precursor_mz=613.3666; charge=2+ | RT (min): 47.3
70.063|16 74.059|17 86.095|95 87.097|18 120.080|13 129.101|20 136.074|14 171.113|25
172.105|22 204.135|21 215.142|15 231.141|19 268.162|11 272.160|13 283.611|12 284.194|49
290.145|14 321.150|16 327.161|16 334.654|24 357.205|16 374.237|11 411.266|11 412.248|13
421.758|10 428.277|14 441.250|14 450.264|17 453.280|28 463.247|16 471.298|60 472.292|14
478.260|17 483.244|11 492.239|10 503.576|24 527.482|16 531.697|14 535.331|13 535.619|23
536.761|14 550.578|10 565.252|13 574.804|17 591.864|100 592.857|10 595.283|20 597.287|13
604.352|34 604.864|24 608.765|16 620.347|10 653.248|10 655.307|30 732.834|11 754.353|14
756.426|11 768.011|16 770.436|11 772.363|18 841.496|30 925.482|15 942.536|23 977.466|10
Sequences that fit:
#1 IGLTAK[+43.0058]QPGLGK [90%]
Molecular formula: C54H96N16O16; Explained intensity: 36%; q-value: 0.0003; Taxon: Haloferax mediterranei
Interpreted peaks: 70.06 = P immonium, 74.06 = T immonium, 86.10 = L/I immonium, 87.10 = L/I immonium M+1, 129.10 = y1-H2O, 171.11 = b2, 204.14 = y2, 272.16 = internal GLT, 284.19 = b3, 374.24 = y4, 471.30 = y5, 604.35 = p-H2O²⁺, 604.86 = p-NH3²⁺, 841.50 = y8, 942.54 = y9

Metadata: The sample analysed here came from Haloferax mediterranei ATCC 33500. Conditions of this sample: strain: R-4 (ATCC 33500); material: membrane fraction (detergent micelles); genotype: wild type; treatment: anaerobic with 50 mM nitrate (denitrifying); time: 6 days anaerobic incubation; medium: 20% salt water with 0.5% yeast extract; extract: Triton X-100 solubilised membrane proteins; method: reversed-phase peptide LC, positive ESI QTOF, Auto MS/MS. Digestion enzyme: trypsin. Fragmentation by CID.